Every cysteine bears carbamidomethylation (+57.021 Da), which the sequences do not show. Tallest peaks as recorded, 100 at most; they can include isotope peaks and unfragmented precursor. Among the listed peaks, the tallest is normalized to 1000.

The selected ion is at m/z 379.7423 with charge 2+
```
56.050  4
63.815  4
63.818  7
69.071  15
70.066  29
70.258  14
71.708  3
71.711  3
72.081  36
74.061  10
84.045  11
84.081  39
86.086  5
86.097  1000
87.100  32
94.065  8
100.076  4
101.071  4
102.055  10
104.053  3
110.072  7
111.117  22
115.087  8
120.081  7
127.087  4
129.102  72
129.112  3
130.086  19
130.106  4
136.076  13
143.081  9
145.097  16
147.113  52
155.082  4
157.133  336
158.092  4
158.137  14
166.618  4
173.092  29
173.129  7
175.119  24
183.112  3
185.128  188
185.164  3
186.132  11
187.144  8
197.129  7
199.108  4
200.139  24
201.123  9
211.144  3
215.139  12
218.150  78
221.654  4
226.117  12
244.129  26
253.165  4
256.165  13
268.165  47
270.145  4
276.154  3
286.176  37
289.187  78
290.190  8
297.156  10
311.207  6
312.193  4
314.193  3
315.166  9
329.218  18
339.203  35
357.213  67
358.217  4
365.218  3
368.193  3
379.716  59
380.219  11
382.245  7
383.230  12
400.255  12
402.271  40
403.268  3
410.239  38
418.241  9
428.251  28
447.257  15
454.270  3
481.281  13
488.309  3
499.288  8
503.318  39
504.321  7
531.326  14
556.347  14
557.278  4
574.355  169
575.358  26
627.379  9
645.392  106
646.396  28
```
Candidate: LAATLAAK [very strong, 99%]
Monoisotopic mass: 757.4698 Da | Precursor error: +0.3 ppm | Bond coverage: 7 of 7 | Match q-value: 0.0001 | Observed mass: 757.470 Da
Peak labels:
m/z 74.061: immonium T
m/z 84.081: immonium K-NH3
m/z 86.097: immonium L/I
m/z 87.100: immonium L/I+i
m/z 115.087: AA-CO internal
m/z 129.102: y_1-H2O
m/z 130.086: y_1-NH3
m/z 130.106: y_1-H2O+i
m/z 143.081: AA internal
m/z 145.097: AT-CO internal
m/z 147.113: y_1
m/z 155.082: AT-H2O internal
m/z 157.133: a_2
m/z 158.137: a_2+i
m/z 173.092: AT internal
m/z 185.128: b_2
m/z 186.132: b_2+i
m/z 187.144: TL-CO internal
m/z 197.129: TL-H2O internal
m/z 200.139: y_2-H2O
m/z 201.123: y_2-NH3
m/z 215.139: TL internal
m/z 218.150: y_2
m/z 226.117: AAT-H2O internal
m/z 244.129: AAT internal
m/z 256.165: b_3
m/z 268.165: ATL-H2O internal
m/z 286.176: ATL internal
m/z 289.187: y_3
m/z 290.190: y_3+i
m/z 314.193: y_7-H2O²⁺
m/z 329.218: a_4
m/z 339.203: b_4-H2O
m/z 357.213: b_4
m/z 358.217: b_4+i
m/z 402.271: y_4
m/z 503.318: y_5
m/z 504.321: y_5+i
m/z 556.347: y_6-H2O
m/z 574.355: y_6
m/z 575.358: y_6+i
m/z 627.379: y_7-H2O
m/z 645.392: y_7
m/z 646.396: y_7+i

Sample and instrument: In terms of species, the sample is from Moorella thermoacetica ATCC 39073. Sample conditions: strain: ATCC 39073; material: spores; treatment: sporulation at 55 °C; medium: meat liver agar; extract: total spore protein extract. Protease used: trypsin. Spectra were recorded on Exactive Plus using HCD fragmentation.